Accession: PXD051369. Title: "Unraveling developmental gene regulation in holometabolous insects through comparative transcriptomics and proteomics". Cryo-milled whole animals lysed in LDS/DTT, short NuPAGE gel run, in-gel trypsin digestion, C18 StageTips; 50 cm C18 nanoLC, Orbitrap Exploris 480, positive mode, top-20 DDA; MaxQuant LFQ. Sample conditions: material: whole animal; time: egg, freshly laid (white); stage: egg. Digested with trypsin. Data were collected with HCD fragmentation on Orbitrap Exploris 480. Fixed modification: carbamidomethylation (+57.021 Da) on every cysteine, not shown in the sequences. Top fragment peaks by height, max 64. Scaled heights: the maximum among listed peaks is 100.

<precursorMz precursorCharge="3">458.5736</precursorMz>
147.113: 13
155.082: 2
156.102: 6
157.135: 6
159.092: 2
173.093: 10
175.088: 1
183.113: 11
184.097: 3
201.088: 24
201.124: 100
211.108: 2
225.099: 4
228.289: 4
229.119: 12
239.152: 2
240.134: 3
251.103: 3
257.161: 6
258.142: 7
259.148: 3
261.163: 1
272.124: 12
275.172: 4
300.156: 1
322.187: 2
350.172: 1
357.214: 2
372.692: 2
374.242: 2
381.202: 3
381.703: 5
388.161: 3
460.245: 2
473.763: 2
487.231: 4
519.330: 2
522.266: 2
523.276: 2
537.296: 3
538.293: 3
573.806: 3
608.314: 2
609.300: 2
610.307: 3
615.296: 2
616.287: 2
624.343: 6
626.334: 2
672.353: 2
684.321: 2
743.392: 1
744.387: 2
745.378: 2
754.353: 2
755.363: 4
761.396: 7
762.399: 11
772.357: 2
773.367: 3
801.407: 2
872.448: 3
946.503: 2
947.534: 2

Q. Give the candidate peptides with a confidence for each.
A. DLAEAIHSYVQK
Confidence: 99%

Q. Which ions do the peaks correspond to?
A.
147.11,y1
275.17,y2
374.24,y3
761.40,y6
381.20,y6++
229.12,b2
300.16,b3
257.16,y2-H2O
357.21,y3-NH3
743.39,y6-H2O
372.69,y6-NH3++
211.11,b2-H2O
201.12,a2
173.09,int(AE-CO)
201.09,int(AE)
225.10,int(HS)
251.10,int(SY)
272.12,int(AEA)
322.19,int(AIH)
350.17,int(SYV)
388.16,int(HSY)
487.23,int(HSYV)

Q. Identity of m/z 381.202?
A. The peak at m/z 381.202 comes from y6++, that is, the last 6 residues (HSYVQK), charge 2+.

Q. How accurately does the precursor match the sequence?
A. That is an error of +0.2 ppm, since the calculated m/z is 458.5735.

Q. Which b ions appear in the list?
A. b2 and b3.